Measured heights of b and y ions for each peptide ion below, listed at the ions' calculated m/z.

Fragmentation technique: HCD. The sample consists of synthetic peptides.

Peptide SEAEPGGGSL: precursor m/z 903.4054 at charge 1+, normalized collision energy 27
288.12	2 <b3>
417.16	2 <b4>
487.25	100 <y6>
571.24	1 <b6>
616.29	3 <y7>
628.26	3 <b7>
685.28	4 <b8>
687.33	2 <y8>
772.31	4 <b9>

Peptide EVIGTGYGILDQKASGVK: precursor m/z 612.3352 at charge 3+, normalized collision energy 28
147.11	5 <y1>
229.12	24 <b2>
303.20	2 <y3>
342.20	2 <b3>
359.22	3 <y7^2>
390.23	3 <y4>
416.73	2 <y8^2>
461.27	5 <y5>
473.27	5 <y9^2>
529.81	2 <y10^2>
558.32	15 <y11^2>
589.37	3 <y6>
639.86	12 <y12^2>
668.37	40 <y13^2>
717.43	7 <y7>
718.89	26 <y14^2>
747.40	100 <y15^2>
777.38	1 <b8>
803.94	53 <y16^2>
832.45	14 <y8>
945.54	21 <y9>
1058.62	4 <y10>
1115.64	10 <y11>

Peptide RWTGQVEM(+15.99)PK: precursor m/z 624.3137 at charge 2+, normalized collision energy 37
147.11	27 <y1>
244.17	91 <y2>
315.16	5 <b5^2>
343.19	3 <b2>
364.70	2 <b6^2>
391.20	7 <y3>
429.22	3 <b7^2>
444.24	4 <b3>
501.26	6 <b4>
619.31	1 <y5>
629.32	43 <b5>
728.38	29 <b6>
857.43	100 <b7>
1004.46	13 <b8>

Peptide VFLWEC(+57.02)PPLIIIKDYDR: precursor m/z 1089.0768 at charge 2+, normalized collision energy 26
175.12	6 <y1>
247.14	14 <b2>
360.23	15 <b3>
453.21	8 <y3>
546.31	7 <b4>
568.24	3 <y4>
671.89	23 <y11^2>
675.35	10 <b5>
696.33	10 <y5>
751.91	15 <y12^2>
809.42	9 <y6>
816.43	4 <y13^2>
835.38	18 <b6>
909.47	31 <y14^2>
922.50	12 <y7>
966.01	31 <y15^2>
1035.58	4 <y8>
1039.54	8 <y16^2>
1245.72	12 <y10>
1255.65	3 <b10>
1342.77	100 <y11>
1368.74	5 <b11>
1502.80	41 <y12>
1631.85	23 <y13>
1817.93	6 <y14>

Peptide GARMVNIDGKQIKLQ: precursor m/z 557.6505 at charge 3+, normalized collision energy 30
129.07	6 <b2>
147.08	100 <y1>
260.16	41 <y2>
285.17	8 <b3>
315.16	10 <b6^2>
315.20	2 <y5^2>
371.71	4 <b7^2>
379.25	12 <y6^2>
388.26	29 <y3>
407.76	94 <y7^2>
416.21	6 <b4>
429.22	6 <b8^2>
465.27	16 <y8^2>
501.34	33 <y4>
515.28	24 <b5>
521.82	2 <y9^2>
578.84	4 <y10^2>
585.81	33 <b11^2>
629.32	61 <b6>
629.40	31 <y5>
642.35	33 <b12^2>
693.89	2 <y12^2>
706.40	31 <b13^2>
742.40	24 <b7>
757.49	4 <y6>
762.94	53 <b14^2>
771.94	4 <y13^2>
814.51	18 <y7>
857.43	94 <b8>
914.45	27 <b9>
929.54	18 <y8>
1042.55	14 <b10>
1170.60	2 <b11>

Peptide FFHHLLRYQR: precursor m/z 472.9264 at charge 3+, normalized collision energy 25
175.12	2 <y1>
285.13	2 <b4^2>
295.14	4 <b2>
311.67	1 <y4^2>
368.22	3 <y5^2>
424.76	11 <y6^2>
432.20	10 <b3>
476.27	1 <b7^2>
493.29	57 <y7^2>
561.82	100 <y8^2>
635.35	21 <y9^2>

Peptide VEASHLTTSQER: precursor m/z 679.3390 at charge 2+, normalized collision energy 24
486.25	67 <y8^2>
529.76	33 <y9^2>
565.28	100 <y10^2>
629.80	33 <y11^2>
637.33	67 <b6>
721.35	100 <y6>
834.43	67 <y7>
971.49	33 <y8>

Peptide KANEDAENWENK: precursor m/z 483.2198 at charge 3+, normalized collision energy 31
147.11	18 <y1>
200.14	7 <b2>
222.12	2 <b4^2>
261.16	71 <y2>
279.63	11 <b5^2>
288.64	5 <y4^2>
314.18	13 <b3>
345.66	2 <y5^2>
390.20	40 <y3>
443.22	39 <b4>
558.25	100 <b5>
576.28	60 <y4>
594.25	8 <b10^2>
629.29	85 <b6>
690.32	72 <y5>
758.33	33 <b7>
819.36	15 <y6>
872.37	19 <b8>
890.40	4 <y7>

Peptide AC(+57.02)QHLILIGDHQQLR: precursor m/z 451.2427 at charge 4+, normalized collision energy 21
232.08	17 <b2>
249.10	4 <b4^2>
305.64	12 <b5^2>
322.84	3 <y8^3>
341.19	15 <y5^2>
360.54	3 <y9^3>
362.18	14 <b6^2>
398.23	2 <y10^3>
398.71	3 <y6^2>
416.26	3 <y3>
418.73	10 <b7^2>
427.22	39 <y7^2>
481.61	12 <y12^3>
483.76	60 <y8^2>
497.19	18 <b4>
524.30	46 <y13^3>
540.30	100 <y9^2>
544.32	9 <y4>
577.64	90 <y14^3>
596.84	36 <y10^2>
610.28	20 <b5>
653.39	10 <y11^2>
721.91	2 <y12^2>
723.36	17 <b6>
836.44	9 <b7>
853.43	8 <y7>

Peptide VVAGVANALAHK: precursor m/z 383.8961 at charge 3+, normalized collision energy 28
147.11	14 <y1>
199.14	53 <b2>
234.65	2 <y4^2>
270.18	4 <b3>
284.17	42 <y2>
327.20	15 <b4>
355.21	37 <y3>
362.71	30 <y7^2>
412.24	24 <y8^2>
426.27	6 <b5>
440.75	42 <y9^2>
468.29	29 <y4>
476.27	67 <y10^2>
497.31	2 <b6>
525.81	8 <y11^2>
539.33	33 <y5>
611.35	2 <b7>
653.37	59 <y6>
724.41	100 <y7>
823.48	8 <y8>
880.50	19 <y9>
951.54	5 <y10>

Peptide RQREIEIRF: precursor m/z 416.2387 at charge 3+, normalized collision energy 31
166.09	52 <y1>
221.14	17 <b3^2>
285.17	10 <b2>
285.66	19 <b4^2>
322.19	6 <y2>
342.20	11 <b5^2>
406.72	100 <b6^2>
435.27	50 <y3>
463.26	20 <b7^2>
481.77	9 <y7^2>
545.80	18 <y8^2>
564.31	52 <y4>
677.40	19 <y5>
806.44	8 <y6>

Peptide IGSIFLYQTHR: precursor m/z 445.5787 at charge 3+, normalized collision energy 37
156.59	1 <y2^2>
171.11	18 <b2>
175.12	48 <y1>
258.14	20 <b3>
312.18	14 <y2>
352.68	3 <y5^2>
371.23	2 <b4>
409.22	6 <y6^2>
413.23	34 <y3>
541.28	48 <y4>
704.35	100 <y5>
817.43	63 <y6>
964.50	55 <y7>

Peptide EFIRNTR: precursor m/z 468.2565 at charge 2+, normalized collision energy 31
175.12	45 <y1>
273.66	4 <b4^2>
276.17	14 <y2>
277.12	23 <b2>
330.20	9 <y5^2>
390.21	38 <y3>
403.74	100 <y6^2>
546.30	11 <b4>
659.39	3 <y5>
660.35	6 <b5>
761.39	15 <b6>

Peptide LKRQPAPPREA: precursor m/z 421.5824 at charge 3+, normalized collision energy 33
263.68	2 <b4^2>
285.16	9 <y5^2>
312.20	4 <b5^2>
347.72	10 <b6^2>
375.20	5 <y3>
396.25	2 <b7^2>
398.29	4 <b3>
472.25	27 <y4>
511.28	9 <y9^2>
526.35	8 <b4>
569.30	100 <y5>
575.33	17 <y10^2>
640.34	4 <y6>
694.44	4 <b6>
737.39	3 <y7>